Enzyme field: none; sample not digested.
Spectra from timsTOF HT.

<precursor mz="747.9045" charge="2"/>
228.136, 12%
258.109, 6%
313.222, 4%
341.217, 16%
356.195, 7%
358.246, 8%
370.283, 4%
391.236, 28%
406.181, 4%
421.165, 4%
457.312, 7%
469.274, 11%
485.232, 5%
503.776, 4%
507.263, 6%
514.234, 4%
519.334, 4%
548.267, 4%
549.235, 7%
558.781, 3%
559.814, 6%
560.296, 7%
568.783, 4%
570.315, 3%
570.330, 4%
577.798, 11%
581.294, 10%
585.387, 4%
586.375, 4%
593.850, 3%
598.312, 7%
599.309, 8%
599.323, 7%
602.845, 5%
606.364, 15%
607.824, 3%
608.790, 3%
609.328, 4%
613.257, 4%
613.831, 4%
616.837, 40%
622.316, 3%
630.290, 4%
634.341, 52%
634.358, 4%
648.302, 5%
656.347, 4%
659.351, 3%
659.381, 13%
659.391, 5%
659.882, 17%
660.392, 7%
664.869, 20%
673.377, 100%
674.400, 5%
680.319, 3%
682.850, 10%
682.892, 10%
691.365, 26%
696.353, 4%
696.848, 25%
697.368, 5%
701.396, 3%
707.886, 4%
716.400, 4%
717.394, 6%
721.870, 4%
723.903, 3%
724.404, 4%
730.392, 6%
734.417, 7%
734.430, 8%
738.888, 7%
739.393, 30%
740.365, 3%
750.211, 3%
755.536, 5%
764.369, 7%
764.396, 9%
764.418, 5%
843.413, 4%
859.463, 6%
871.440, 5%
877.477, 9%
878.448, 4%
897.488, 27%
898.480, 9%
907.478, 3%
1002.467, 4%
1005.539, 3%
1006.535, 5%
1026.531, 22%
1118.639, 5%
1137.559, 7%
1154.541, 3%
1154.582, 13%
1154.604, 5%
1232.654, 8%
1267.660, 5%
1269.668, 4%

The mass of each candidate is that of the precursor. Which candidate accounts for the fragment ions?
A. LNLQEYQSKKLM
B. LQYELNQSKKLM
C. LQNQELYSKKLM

Selected: A, LNLQEYQSKKLM. Count of matched b and y ions: 18 for A, 8 for B and 9 for C.

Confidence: near certain
Fragment annotation: 228.136 = b2; 258.109 = int(QE); 313.222 = a3; 341.217 = b3; 356.195 = int(NLQ); 370.283 = int(KKL); 391.236 = y3; 457.312 = int(SKKL); 469.274 = b4; 485.232 = int(NLQE); 519.334 = y4; 568.783 = y9-H2O²⁺; 577.798 = y9²⁺; 581.294 = b5-NH3; 598.312 = b5; 606.364 = y5; 607.824 = b10-H2O²⁺; 616.837 = b10²⁺; 634.341 = y10²⁺; 664.869 = b11-NH3²⁺; 673.377 = b11²⁺; 682.850 = y11-NH3²⁺; 691.365 = y11²⁺; 716.400 = y6-H2O; 717.394 = y6-NH3; 734.417 = y6; 738.888 = precursor-H2O²⁺; 739.393 = precursor-NH3²⁺; 871.440 = b7-H2O; 897.488 = y7; 1026.531 = y8; 1137.559 = y9-NH3; 1154.582 = y9; 1232.654 = b10; 1267.660 = y10